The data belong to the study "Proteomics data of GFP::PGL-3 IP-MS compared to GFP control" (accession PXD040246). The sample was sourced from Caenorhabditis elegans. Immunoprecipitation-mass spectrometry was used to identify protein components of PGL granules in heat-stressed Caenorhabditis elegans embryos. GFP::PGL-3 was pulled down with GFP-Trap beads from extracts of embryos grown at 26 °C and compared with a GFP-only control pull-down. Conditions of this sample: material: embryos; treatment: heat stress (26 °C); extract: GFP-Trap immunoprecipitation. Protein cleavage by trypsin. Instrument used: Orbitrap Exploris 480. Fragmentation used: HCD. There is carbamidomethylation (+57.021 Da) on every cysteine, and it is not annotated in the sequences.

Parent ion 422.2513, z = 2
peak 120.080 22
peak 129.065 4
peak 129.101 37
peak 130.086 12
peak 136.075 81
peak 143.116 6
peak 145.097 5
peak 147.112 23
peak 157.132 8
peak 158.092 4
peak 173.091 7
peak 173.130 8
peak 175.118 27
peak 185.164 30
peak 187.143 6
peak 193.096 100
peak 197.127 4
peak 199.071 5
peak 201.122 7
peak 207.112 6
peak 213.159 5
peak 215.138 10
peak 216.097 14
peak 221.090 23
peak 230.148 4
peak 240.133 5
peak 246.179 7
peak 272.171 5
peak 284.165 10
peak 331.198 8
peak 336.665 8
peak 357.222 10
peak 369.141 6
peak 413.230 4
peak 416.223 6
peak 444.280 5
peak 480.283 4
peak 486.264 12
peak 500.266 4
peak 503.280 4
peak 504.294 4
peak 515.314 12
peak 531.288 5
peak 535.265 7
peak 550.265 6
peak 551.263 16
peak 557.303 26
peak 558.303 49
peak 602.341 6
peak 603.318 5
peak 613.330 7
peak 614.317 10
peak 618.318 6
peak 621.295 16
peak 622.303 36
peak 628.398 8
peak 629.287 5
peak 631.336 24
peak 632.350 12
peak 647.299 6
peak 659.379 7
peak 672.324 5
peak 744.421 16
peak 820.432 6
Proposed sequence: VLQQEVK
Posterior probability: 0.60
Competing matches: VLQENLK [0.35]
Observed mass: 842.488 Da
Peaks accounted for, taking the likeliest candidate: y1-18 (129.101), a2 (185.164), y5 (631.336), y1 (147.112), y6 (744.421), y1-17 (130.086), y5-17 (614.317), y2 (246.179), y5-18 (613.330), b2 (213.159), y4 (503.280)